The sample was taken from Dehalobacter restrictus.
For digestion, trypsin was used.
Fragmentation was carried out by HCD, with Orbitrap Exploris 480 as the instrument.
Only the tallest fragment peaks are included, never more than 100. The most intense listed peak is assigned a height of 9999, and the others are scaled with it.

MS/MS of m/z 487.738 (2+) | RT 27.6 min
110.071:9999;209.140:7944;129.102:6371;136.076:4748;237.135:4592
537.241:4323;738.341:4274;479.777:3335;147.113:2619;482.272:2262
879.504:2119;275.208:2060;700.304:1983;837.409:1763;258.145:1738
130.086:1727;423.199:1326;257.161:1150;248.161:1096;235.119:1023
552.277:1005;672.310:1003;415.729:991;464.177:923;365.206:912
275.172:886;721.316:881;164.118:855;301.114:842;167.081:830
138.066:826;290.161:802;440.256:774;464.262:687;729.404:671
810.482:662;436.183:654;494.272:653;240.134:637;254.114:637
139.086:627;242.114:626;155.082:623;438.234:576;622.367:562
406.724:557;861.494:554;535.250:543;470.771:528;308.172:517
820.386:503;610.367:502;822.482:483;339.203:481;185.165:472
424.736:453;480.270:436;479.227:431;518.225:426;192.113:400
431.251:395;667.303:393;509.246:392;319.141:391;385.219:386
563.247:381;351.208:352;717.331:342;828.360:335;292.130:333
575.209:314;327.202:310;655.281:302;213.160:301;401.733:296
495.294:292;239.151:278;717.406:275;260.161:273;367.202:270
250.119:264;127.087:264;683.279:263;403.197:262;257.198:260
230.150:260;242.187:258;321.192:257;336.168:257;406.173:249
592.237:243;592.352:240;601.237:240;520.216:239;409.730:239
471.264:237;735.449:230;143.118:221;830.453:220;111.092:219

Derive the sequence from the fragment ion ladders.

The precursor, m/z 487.738 with charge state 2+, has neutral mass 973.461 Da.

y-ion series, C-terminus onward, starting at 19.018 (water plus a proton):
y1 147.113: +128.095 = K
y2 275.172: +128.059 = Q
y3 438.234: +163.062 = Y
y4 552.277: +114.043 = N
y5 667.303: +115.026 = D
y6 738.341: +71.038 = A
y7 837.409: +99.068 = V
Delta (MH+ - last y): 137.06 = H

The b ions, taken from the N-terminus, build up from a proton (1.007):
b2 237.135: +236.128 = a gap that may be H + V (this step gives no order)
b3 308.172: +71.037 = A
b4 423.199: +115.027 = D
b5 537.241: +114.042 = N
b6 700.304: +163.063 = Y
b7 828.360: +128.056 = Q
Step from the last b ion to MH+ less water: 128.10 = K

The assignment is HVADNYQK, and calculation gives its mass as 973.462 Da.

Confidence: confident
Explained peaks:
m/z 110.071: imm H
m/z 129.102: y1-H2O
m/z 130.086: y1-NH3
m/z 136.076: imm Y
m/z 147.113: y1
m/z 209.140: a2
m/z 237.135: b2
m/z 257.161: y2-H2O
m/z 258.145: y2-NH3
m/z 275.172: y2
m/z 290.161: b3-H2O
m/z 292.130: int(YQ)
m/z 301.114: int(ADN)
m/z 308.172: b3
m/z 406.173: b7-NH3++
m/z 423.199: b4
m/z 438.234: y3
m/z 464.177: int(ADNY)
m/z 479.227: p-NH3++
m/z 509.246: a5
m/z 520.216: b5-NH3
m/z 535.250: y4-NH3
m/z 537.241: b5
m/z 552.277: y4
m/z 667.303: y5
m/z 672.310: a6
m/z 683.279: b6-NH3
m/z 700.304: b6
m/z 721.316: y6-NH3
m/z 738.341: y6
m/z 820.386: y7-NH3
m/z 828.360: b7
m/z 837.409: y7